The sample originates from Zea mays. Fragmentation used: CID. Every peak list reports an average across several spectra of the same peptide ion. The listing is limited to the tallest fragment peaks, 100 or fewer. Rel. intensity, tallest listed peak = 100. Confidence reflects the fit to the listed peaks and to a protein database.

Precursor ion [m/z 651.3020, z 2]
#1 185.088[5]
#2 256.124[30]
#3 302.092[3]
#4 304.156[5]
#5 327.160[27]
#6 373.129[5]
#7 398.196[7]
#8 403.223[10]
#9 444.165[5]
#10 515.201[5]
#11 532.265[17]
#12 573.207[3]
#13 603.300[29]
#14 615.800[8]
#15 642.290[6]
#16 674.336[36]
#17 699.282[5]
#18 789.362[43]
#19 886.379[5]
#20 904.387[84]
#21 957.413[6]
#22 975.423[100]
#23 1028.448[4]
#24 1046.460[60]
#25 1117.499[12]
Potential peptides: {"[+42.0106]-AAAAADDAAEVER": "firm"}
Mods: acetylation on the N-terminus; Molecular formula: C52H84N16O23
Ions assigned: 185.088 -> b(2), 256.124 -> b(3), 302.092 -> int. ADD, 304.156 -> y(2), 327.160 -> b(4), 373.129 -> int. AADD, 398.196 -> b(5), 403.223 -> y(3), 532.265 -> y(4), 603.300 -> y(5), 642.290 -> p-H2O 2+, 674.336 -> y(6), 699.282 -> b(8), 789.362 -> y(7), 886.379 -> y(8)-H2O, 904.387 -> y(8), 957.413 -> y(9)-H2O, 975.423 -> y(9), 1028.448 -> y(10)-H2O, 1046.460 -> y(10), 1117.499 -> y(11)